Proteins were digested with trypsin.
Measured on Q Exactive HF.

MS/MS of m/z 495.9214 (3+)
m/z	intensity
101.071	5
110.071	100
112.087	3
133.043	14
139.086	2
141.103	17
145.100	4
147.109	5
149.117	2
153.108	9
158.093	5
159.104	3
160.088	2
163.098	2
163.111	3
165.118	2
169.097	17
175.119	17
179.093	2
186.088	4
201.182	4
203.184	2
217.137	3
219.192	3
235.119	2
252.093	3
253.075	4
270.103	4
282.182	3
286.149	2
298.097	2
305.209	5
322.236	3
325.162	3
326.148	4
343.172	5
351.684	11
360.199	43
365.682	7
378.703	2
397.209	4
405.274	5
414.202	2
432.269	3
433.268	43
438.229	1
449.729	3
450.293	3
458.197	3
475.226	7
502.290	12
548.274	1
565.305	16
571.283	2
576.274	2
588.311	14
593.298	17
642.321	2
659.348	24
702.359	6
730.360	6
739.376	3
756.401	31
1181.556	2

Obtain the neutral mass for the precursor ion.
1484.742 Da, i.e. (m/z − 1.00728) × 3.

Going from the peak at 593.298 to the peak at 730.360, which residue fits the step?
The residue mass of histidine (H) is 137.059, which matches the gap of 137.062.

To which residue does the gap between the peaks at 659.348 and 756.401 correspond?
Difference 97.053, in line with proline (P) (residue mass 97.053).

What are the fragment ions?
175.119: y1 +R; 360.199: y3 +GQ; 475.226: y4 +D; 588.311: y5 +L; 659.348: y6 +A; 756.401: y7 +P; 378.703: y7++; 433.268: b1 +(itraq8)-Q; 593.298: b2 +C(cam); 730.360: b3 +H; 365.682: b3++; 449.729: b5++ +PA; 158.093: y1-NH3; 286.149: y2-NH3; 343.172: y3-NH3; 458.197: y4-NH3; 571.283: y5-NH3; 642.321: y6-NH3; 739.376: y7-NH3; 438.229: y8-H2O++; 576.274: b2-NH3; 405.274: a1; 565.305: a2; 702.359: a3; 141.103: int(PA-CO); 169.097: int(PA); 186.088: int(GQ); 235.119: int(HP); 270.103: int(C(cam)H-CO); 282.182: int(PAL); 298.097: int(C(cam)H); 397.209: int(PALD); 414.202: int(LDGQ); 101.071: immonium Q; 110.071: immonium H; 112.087: immonium R-NH3; 133.043: immonium C(cam)

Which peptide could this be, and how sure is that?
(itraq8)-QC(cam)HPALDGQR (confidence 99%)

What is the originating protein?
Insulin-like growth factor-binding protein 4 (A0A8C2PIS5), residues 313 to 322.

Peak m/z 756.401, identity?
Assignment for m/z 756.401: y7, i.e. the last 7 residues (PALDGQR), charge 1+.